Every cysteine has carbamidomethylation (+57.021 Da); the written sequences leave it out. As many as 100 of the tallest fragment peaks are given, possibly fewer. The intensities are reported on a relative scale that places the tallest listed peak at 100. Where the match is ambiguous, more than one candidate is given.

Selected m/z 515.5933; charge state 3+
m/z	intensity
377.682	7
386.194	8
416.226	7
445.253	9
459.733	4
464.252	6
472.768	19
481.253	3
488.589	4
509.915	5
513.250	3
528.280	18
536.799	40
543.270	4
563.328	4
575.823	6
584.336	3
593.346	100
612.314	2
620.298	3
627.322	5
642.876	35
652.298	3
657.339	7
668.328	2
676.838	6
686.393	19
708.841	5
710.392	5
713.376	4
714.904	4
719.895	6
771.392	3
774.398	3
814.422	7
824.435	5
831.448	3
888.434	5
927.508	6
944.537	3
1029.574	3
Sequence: KLDYHNFVFSM(+15.99)K [high, 90%]
PTMs: oxidation on M11; Mass error: +5.6 ppm; Matched intensity: 22%
Fragment assignments: 627.32 y5, 774.40 y6, 888.43 y7, 513.25 y8++, 652.30 y10++, 708.84 y11++, 657.34 b5, 771.39 b6, 386.19 b6++, 459.73 b7++, 464.25 y4-CH4SO, 710.39 y6-CH4SO, 824.44 y7-CH4SO, 481.25 y8-CH4SO++, 620.30 y10-CH4SO++, 676.84 y11-CH4SO++, 377.68 b6-NH3++, 509.92 parent-NH3+++

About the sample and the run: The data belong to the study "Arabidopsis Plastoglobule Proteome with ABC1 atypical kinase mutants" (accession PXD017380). Taxonomy: Arabidopsis thaliana. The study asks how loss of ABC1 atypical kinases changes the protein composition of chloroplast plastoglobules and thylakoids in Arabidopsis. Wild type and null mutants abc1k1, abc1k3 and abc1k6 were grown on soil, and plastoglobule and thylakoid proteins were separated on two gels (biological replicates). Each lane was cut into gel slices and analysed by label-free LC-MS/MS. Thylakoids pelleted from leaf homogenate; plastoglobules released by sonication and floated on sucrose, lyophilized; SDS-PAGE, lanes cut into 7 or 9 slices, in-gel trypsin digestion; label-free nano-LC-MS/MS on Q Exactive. Sample conditions: strain: Col-0; time: 2.5 weeks growth; medium: soil, 16 hour photoperiod. The sample was digested using trypsin. The instrument used was Q Exactive.